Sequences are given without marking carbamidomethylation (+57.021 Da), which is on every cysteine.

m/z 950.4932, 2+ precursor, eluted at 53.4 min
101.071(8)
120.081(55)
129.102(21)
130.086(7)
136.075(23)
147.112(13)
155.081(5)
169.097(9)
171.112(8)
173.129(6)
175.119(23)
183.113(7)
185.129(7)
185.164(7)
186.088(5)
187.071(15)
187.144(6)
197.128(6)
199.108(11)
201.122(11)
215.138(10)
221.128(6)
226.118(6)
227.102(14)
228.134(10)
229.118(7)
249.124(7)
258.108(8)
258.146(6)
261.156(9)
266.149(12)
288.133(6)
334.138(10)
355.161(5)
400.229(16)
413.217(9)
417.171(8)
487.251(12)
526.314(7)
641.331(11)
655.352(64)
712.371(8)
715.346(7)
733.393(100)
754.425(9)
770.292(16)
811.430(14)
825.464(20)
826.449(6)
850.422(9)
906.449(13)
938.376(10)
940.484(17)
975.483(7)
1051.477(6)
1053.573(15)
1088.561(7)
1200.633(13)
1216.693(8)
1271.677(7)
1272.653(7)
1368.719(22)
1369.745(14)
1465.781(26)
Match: EGFTPPAFLDAVPSAPAGR
ID confidence: 90%
Alternative assignments: n/a
Matched intensity: 61% | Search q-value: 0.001 | Observed mass: 1898.972 Da
Ions assigned:
175.12 y1
400.23 y4
655.35 y7
754.43 y8
825.46 y9
940.48 y10
1053.57 y11
1200.63 y12
1271.68 y13
1368.72 y14
1465.78 y15
733.39 y15²⁺
187.07 b2
334.14 b3
417.17 b4-H2O
169.10 internal-PA
171.11 internal-AV
197.13 internal-VP
199.11 internal-TP
201.12 internal-LD-CO
221.13 internal-FT-CO
226.12 internal-PAG
229.12 internal-LD
249.12 internal-FT
266.15 internal-PPA
413.22 internal-PPAF
641.33 internal-PPAFLD
120.08 imm F

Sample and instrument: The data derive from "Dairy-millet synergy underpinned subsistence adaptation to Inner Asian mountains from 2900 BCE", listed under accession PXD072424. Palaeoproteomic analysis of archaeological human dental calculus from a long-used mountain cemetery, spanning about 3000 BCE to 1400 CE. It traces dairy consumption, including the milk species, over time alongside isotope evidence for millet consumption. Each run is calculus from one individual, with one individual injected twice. The sample: organism: Homo sapiens; material: dental calculus; extract: EDTA demineralization, FASP tryptic digest. Protease: trypsin. The mass spectrometer used for acquisition was Q Exactive HF.